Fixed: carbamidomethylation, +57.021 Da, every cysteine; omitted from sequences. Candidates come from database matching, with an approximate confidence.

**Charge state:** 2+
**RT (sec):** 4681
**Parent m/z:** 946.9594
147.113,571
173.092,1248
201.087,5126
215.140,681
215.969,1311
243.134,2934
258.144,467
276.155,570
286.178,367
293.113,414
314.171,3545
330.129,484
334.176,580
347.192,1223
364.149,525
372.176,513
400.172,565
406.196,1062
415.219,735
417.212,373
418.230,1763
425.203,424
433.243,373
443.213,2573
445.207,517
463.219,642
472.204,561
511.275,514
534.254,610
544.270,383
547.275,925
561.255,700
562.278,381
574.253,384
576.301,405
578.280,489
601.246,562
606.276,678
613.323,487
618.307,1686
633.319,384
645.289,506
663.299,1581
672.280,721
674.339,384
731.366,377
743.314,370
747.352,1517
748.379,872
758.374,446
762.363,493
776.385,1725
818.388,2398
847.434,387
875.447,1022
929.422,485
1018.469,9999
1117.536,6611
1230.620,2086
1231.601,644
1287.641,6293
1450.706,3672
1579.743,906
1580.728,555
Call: AELEYGLVAEAEAEAAEK
Confidence in the match: firm, 99%
Chemical formula: C82H129N19O32
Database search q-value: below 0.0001
Source protein: Pro-opiomelanocortin (POMC, P01190)
Residues: 196-213
Protein's organism: Bos taurus
Observed mass: 1891.904 Da
Explained peaks: {"147.113": "y1 +K", "276.155": "y2 +E", "347.192": "y3 +A", "418.230": "y4 +A", "547.275": "y5 +E", "618.307": "y6 +A", "747.352": "y7 +E", "818.388": "y8 +A", "1018.469": "y10 +AE", "1117.536": "y11 +V", "1230.620": "y12 +L", "1287.641": "y13 +G", "1450.706": "y14 +Y", "1579.743": "y15 +E", "201.087": "b2 +AE", "314.171": "b3 +L", "443.213": "b4 +E", "606.276": "b5 +Y", "663.299": "b6 +G", "776.385": "b7 +L", "875.447": "b8 +V", "258.144": "y2-H2O", "929.422": "y9-H2O", "425.203": "b4-H2O", "645.289": "b6-H2O", "758.374": "b7-H2O", "173.092": "a2", "286.178": "a3", "415.219": "a4", "578.280": "a5", "215.140": "internal EL-CO", "243.134": "internal EL", "293.113": "internal EY", "330.129": "internal EAE", "334.176": "internal YGL", "372.176": "internal ELE", "406.196": "internal LEY", "433.243": "internal YGLV", "463.219": "internal LEYG"}

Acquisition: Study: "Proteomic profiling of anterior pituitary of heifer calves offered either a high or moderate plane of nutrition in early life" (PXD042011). The material is from Bos taurus. Experimental condition: material: anterior pituitary; time: 21 weeks of age. The proteins had been digested by trypsin. MS/MS on Q Exactive HF, fragmentation by HCD.